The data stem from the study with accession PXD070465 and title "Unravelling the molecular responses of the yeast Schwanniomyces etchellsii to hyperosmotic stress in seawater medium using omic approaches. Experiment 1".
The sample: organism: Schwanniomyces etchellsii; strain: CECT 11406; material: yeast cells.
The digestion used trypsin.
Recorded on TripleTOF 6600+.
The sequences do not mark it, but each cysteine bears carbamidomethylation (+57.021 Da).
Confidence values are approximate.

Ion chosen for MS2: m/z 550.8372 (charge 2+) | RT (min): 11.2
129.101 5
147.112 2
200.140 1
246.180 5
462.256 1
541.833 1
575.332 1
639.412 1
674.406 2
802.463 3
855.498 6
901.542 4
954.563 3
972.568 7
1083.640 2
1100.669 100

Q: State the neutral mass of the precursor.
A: Take the m/z, subtract 1.00728, multiply what remains by 2, and you get 1099.660 Da.

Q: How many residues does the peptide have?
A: Residue count: 10.

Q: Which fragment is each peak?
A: y1 +K = 147.11 | y2 +V = 246.18 | y4 +SE = 462.26 | y5 +L = 575.33 | y6 +V = 674.41 | y7 +Q = 802.46 | y8 +V = 901.54 | y9 +A = 972.57 | b2 +KA = 200.14 | b6 = 639.41 | b8 +SE = 855.50 | b9 +V = 954.56 | y1-18 = 129.10 | precursor-18^2 = 541.83 | precursor = 1100.67

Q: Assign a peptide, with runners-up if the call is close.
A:
  KAVQVLSEVK (almost certain)

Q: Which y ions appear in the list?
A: y1, y2, y4, y5, y6, y7, y8 and y9.

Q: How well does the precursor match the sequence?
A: Compared with the calculated m/z (550.8373), the error amounts to -0.2 ppm.

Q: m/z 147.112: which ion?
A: Peak m/z 147.112 -> y1: the last residue (K), charge 1+.